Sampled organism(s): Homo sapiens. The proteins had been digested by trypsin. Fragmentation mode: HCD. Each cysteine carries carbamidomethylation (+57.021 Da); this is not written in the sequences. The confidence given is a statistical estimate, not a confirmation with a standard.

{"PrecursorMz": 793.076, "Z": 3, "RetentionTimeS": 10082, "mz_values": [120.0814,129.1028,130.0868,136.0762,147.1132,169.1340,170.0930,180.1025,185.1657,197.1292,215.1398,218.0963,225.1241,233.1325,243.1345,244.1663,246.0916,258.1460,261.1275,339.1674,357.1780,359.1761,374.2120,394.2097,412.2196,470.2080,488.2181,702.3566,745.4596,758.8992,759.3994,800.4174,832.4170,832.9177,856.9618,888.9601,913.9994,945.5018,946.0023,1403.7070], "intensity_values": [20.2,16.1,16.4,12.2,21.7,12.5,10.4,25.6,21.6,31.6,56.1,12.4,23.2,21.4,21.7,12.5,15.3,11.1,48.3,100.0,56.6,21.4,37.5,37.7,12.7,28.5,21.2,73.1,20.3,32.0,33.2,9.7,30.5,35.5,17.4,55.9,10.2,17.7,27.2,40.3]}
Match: ELNMIIM(+15.99)LPDETTDLRTVEK (confidence 0.90)
Modified residues: oxidation on M7
Chemical formula: C101H173N25O36S2
Bonds covered: 9 of 19
Protein: Serpin B6 (SERPINB6, P35237)
Residues: 227-246
Peak labels:
- 147.1132: y1
- 745.4596: y6
- 1403.7070: y12
- 702.3566: y12++
- 758.8992: y13++
- 832.4170: y14++
- 888.9601: y15++
- 945.5018: y16++
- 243.1345: b2
- 357.1780: b3
- 488.2181: b4
- 129.1028: y1-H2O
- 130.0868: y1-NH3
- 258.1460: y2-H2O
- 800.4174: y14-CH4SO++
- 856.9618: y15-CH4SO++
- 225.1241: b2-H2O
- 339.1674: b3-H2O
- 470.2080: b4-H2O
- 215.1398: a2
- 218.0963: int(NM-CO)
- 233.1325: int(IM(+15.99)-CO)
- 246.0916: int(NM)
- 261.1275: int(IM(+15.99))
- 359.1761: int(LNM)
- 374.2120: int(IIM(+15.99))
- 759.3994: y13++ iso1
- 832.9177: y14++ iso1
- 946.0023: y16++ iso1